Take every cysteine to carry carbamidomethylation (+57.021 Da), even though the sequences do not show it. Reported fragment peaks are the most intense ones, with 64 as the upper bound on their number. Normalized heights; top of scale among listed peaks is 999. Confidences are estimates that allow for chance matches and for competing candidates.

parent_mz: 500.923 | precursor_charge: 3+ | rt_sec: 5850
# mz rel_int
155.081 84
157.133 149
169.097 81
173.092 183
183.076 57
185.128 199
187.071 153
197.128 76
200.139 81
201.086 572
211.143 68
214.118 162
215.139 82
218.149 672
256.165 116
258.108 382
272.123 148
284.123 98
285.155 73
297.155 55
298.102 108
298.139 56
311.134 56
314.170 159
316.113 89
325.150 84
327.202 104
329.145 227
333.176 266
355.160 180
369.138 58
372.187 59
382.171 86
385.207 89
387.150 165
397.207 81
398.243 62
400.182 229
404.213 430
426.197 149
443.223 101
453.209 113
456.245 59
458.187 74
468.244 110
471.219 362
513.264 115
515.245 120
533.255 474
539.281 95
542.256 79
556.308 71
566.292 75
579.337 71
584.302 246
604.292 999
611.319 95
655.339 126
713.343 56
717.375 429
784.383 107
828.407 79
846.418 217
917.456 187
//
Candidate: AGEAAALAELAEADAK [very strong, 99%]
Modified residues: none; Backbone bonds with an ion: 12 of 15; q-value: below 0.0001; Protein: Helix-hairpin-helix DNA-binding motif class 1 domain-containing protein (SPO2326, Q5LR06); Position in protein: 136-151; Protein's organism: Ruegeria pomeroyi; Observed mass: 1499.747 Da
Identified fragments: 218.149 = y2 | 333.176 = y3 | 404.213 = y4 | 533.255 = y5 | 604.292 = y6 | 717.375 = y7 | 846.418 = y8 | 917.456 = y9 | 258.108 = b3 | 329.145 = b4 | 400.182 = b5 | 471.219 = b6 | 584.302 = b7 | 655.339 = b8 | 784.383 = b9 | 200.139 = y2-H2O | 515.245 = y5-H2O | 828.407 = y8-H2O | 311.134 = b4-H2O | 382.171 = b5-H2O | 453.209 = b6-H2O | 566.292 = b7-H2O | 372.187 = a5 | 443.223 = a6 | 556.308 = a7 | 157.133 = internal-AL-CO | 173.092 = internal-EA-CO | 183.076 = internal-EA-H2O | 185.128 = internal-AL | 187.071 = internal-GE | 201.086 = internal-EA | 214.118 = internal-AAA | 256.165 = internal-AAL | 272.123 = internal-EAA | 298.102 = internal-EAD-H2O | 314.170 = internal-LAE | 316.113 = internal-EAD | 327.202 = internal-AAAL | 385.207 = internal-ALAE | 387.150 = internal-AEAD

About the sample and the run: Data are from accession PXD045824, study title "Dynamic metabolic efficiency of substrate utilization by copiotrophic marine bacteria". Species in the dataset: Alteromonas macleodii and Ruegeria pomeroyi DSS-3. Proteins were cut into peptides with trypsin. Instrument for these spectra: Orbitrap Fusion.